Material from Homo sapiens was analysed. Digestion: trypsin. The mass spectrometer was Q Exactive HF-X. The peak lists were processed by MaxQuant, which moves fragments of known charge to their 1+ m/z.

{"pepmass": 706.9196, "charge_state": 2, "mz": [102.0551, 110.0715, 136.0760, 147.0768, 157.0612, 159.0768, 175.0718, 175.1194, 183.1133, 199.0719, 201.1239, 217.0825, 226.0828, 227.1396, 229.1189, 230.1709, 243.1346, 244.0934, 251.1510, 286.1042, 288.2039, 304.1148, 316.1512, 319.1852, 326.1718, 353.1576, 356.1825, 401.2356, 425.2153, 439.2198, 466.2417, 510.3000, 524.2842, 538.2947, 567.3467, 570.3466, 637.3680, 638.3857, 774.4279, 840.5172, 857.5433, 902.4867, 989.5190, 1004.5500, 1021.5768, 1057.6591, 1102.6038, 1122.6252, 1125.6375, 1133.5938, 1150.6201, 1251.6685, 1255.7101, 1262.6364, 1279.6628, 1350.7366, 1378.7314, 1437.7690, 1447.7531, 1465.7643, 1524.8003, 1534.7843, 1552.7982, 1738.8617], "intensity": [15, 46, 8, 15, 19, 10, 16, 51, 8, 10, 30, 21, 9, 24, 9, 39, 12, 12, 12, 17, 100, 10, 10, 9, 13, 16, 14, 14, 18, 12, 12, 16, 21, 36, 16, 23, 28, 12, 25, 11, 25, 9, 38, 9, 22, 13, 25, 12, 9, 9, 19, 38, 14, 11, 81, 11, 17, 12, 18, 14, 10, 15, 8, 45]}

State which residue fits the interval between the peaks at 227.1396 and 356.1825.
Gap 129.0429: glutamate (E), residue mass 129.0426.

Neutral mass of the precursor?
The m/z less the proton mass (1.00728), all multiplied by 2, is 1411.825 Da.

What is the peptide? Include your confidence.
[Acetyl]-ALETVPK[TMT6plex]DLR (99%)

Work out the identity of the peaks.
{"imm E": 102.0551, "y1": 175.1194, "b2": 227.1396, "tag ion": 230.1709, "y2": 288.2039, "b3": 356.1825, "b4-H2O": 439.2198, "int. PK[TMT6plex]D": 570.3466, "y5-NH3": 840.5172, "y5": 857.5433, "y7": 1057.6591, "b8": 1125.6375}

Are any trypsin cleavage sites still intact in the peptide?
Yes; the enzyme missed 1, after K7.